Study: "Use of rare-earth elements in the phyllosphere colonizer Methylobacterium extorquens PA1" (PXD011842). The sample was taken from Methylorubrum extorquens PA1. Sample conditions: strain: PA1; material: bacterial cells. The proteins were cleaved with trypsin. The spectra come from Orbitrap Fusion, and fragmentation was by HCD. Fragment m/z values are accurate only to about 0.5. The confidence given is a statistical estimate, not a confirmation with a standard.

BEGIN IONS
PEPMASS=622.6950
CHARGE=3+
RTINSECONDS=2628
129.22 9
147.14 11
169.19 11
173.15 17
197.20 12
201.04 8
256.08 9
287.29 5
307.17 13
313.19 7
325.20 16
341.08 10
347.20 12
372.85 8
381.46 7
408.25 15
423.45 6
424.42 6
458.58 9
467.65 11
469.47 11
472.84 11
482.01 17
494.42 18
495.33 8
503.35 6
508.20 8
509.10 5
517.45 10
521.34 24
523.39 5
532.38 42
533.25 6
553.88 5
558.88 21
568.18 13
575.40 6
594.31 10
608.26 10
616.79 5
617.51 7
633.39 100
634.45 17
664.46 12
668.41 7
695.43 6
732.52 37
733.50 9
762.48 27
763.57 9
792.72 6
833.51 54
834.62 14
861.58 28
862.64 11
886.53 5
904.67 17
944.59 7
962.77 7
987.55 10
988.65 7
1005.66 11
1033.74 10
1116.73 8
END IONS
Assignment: KPVPVPSGVTATVTGQTVK
Posterior probability: 99%
Other possibilities: none
PTMs: none; Molecular formula: C83H144N22O26; Calculated monoisotopic mass: 1865.0622 Da; Precursor error: +0.5 ppm; Matched intensity: 72%; Observed mass: 1865.063 Da; Order not fixed by the main ion series: K1-V3, P4-V5, P6-G8, G15-Q16, T17-V18
Peaks accounted for: 633.39 = y(6) | 833.51 = y(8) | 532.38 = y(5) | 732.52 = y(7) | 861.58 = b(9) | 762.48 = b(8) | 521.34 = b(5) | 558.88 = b(12)-H2O^2 | 494.42 = y(10)-H2O^2 | 904.67 = y(9) | 634.45 = y(6)+i | 482.01 = b(10)^2 | 325.20 = b(3) | 834.62 = y(8)+i | 568.18 = b(12)^2 | 307.17 = b(3)-H2O | 664.46 = y(14)-H2O^2 | 347.20 = y(3) | 1005.66 = y(10) | 472.84 = b(10)-H2O^2 | 862.64 = b(9)+i | 147.14 = y(1) | 1033.74 = b(11) | 517.45 = b(11)^2 | 987.55 = y(10)-H2O | 129.22 = y(1)-H2O | 763.57 = b(8)+i | 733.50 = y(7)+i | 1116.73 = b(12)-H2O | 617.51 = b(13)^2 | 988.65 = y(10)-H2O+i | 944.59 = b(10)-H2O | 533.25 = y(5)+i | 886.53 = y(9)-H2O